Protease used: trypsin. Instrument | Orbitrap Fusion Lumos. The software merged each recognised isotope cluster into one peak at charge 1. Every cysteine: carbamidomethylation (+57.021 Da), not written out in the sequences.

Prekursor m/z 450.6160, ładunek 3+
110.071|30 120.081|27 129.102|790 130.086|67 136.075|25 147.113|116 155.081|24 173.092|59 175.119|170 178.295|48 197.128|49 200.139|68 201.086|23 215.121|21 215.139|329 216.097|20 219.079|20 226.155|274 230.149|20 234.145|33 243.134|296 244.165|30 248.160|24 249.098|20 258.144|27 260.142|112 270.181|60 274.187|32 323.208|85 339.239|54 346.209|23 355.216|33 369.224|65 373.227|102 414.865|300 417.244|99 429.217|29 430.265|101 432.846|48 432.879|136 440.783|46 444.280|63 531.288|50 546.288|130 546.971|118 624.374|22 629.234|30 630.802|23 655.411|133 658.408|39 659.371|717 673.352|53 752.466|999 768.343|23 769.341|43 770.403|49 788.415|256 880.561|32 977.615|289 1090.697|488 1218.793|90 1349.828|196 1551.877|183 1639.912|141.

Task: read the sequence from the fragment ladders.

With m/z 450.6160 and charge 3+, the precursor has a neutral mass of 1348.826 Da.

The y series goes from the C-terminus, and its starting value is water plus a proton (19.018):
y1 147.113: +128.095 = K
y2 234.145: +87.032 = S
y4 430.265: +196.120 = a gap that could be P + V
y6 655.411: +225.146 = a gap that could be K + P
y7 752.466: +97.055 = P
y8 880.561: +128.095 = K
y9 977.615: +97.054 = P
y10 1090.697: +113.082 = L/I
y11 1218.793: +128.096 = K
How far from the last y ion to MH+? 131.04 = M

We read the b series from the N-terminus, starting from a proton (1.007):
b2 260.142: +259.135 = a gap that could be K + M
b3 373.227: +113.085 = L/I

These singly charged ions give only part of the sequence: MKLPKP[225.146][196.120]SK. L is written for L/I.

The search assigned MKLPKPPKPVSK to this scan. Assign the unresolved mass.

225.146 = PK (calculated 225.148)
196.120 = PV (calculated 196.121)
The whole peptide comes to 1348.826 Da, against 1348.826 measured.

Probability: 99%
What each peak is:
* 129.102 = y1-H2O
* 130.086 = y1-NH3
* 147.113 = y1
* 234.145 = y2
* 260.142 = b2
* 323.208 = PKP internal
* 339.239 = KLP internal
* 355.216 = b3-H2O
* 373.227 = b3
* 430.265 = y4
* 440.783 = y8^2
* 655.411 = y6
* 752.466 = y7
* 880.561 = y8
* 977.615 = y9
* 1090.697 = y10
* 1218.793 = y11
* 1349.828 = precursor